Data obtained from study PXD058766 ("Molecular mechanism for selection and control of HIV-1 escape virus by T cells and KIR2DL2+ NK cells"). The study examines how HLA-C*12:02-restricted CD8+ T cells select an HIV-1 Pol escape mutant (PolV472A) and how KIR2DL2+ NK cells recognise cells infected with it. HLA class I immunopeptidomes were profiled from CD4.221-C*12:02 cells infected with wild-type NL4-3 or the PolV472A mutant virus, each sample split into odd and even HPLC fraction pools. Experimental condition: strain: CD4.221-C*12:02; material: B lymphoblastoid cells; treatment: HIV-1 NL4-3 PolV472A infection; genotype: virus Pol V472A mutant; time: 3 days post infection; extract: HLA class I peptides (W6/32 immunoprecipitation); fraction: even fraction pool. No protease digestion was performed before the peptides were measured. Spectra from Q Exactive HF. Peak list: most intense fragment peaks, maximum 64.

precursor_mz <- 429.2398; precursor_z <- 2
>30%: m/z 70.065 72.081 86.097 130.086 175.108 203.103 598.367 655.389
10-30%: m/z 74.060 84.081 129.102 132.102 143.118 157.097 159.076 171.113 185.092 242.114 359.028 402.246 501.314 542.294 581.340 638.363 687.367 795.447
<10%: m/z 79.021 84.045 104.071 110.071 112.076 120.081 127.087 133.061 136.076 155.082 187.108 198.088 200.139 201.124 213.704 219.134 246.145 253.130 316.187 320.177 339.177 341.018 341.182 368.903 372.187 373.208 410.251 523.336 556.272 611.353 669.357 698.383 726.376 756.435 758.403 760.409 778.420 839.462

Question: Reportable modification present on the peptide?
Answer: No, there is none to report.

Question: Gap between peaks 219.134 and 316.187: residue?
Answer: The spacing of 97.053 matches proline (P), whose residue mass is 97.053.

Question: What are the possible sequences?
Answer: VAKDAGPSL
Match confidence: 0.95

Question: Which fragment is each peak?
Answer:
mz,ion
132.102,y1
219.134,y2
316.187,y3
373.208,y4
687.367,y7
758.403,y8
171.113,b2
542.294,b6
320.177,b7 2+
726.376,b8
201.124,y2-H2O
669.357,y7-H2O
143.118,a2
698.383,a8
242.114,internal-GPS
372.187,internal-KDAG
70.065,imm. P
72.081,imm. V
84.081,imm. K-NH3
86.097,imm. L/I

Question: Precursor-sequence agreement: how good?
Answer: The m/z calculates to 429.2400, so the error is -0.4 ppm.

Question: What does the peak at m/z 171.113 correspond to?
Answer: m/z 171.113 is labelled b2, which refers to the first 2 residues (VA), charge 1+.

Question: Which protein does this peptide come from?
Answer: Sodium-dependent serotonin transporter (SLC6A4, P31645, Homo sapiens), residues 397 to 405.

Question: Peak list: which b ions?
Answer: b2, b6, b7 and b8.